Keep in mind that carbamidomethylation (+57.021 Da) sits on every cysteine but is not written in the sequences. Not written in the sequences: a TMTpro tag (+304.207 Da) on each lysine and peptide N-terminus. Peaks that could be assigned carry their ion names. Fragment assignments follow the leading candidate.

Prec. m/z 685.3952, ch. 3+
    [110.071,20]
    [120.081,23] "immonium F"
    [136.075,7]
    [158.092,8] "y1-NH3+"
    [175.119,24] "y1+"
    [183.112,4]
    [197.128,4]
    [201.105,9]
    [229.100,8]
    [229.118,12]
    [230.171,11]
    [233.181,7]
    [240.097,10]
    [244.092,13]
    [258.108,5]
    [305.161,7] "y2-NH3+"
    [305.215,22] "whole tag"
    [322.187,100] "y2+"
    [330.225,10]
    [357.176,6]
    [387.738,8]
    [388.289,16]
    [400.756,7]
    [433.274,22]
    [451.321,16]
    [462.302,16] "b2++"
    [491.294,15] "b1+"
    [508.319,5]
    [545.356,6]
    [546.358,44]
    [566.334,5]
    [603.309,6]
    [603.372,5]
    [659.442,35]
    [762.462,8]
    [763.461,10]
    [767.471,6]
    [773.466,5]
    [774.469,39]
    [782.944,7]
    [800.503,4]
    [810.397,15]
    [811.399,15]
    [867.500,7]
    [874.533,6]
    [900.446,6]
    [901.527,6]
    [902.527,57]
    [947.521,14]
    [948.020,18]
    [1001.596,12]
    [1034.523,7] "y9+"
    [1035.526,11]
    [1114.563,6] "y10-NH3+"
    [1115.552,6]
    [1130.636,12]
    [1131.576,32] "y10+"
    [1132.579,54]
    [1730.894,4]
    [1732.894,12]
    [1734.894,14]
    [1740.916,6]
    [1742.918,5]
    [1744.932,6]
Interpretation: WKPPSLNSVDFR
Probability: 90%
Mods: only the fixed ones; Monoisotopic mass: 2053.1606 Da; Mass error: +1.5 ppm; Protein: mRNA-capping enzyme (RNGTT, O60942)

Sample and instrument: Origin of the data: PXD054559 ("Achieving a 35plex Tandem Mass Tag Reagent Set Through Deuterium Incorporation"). The sample comes from Homo sapiens. Recorded for this sample: material: cells. The proteins underwent trypsin digestion. The experiment used HCD for fragmentation.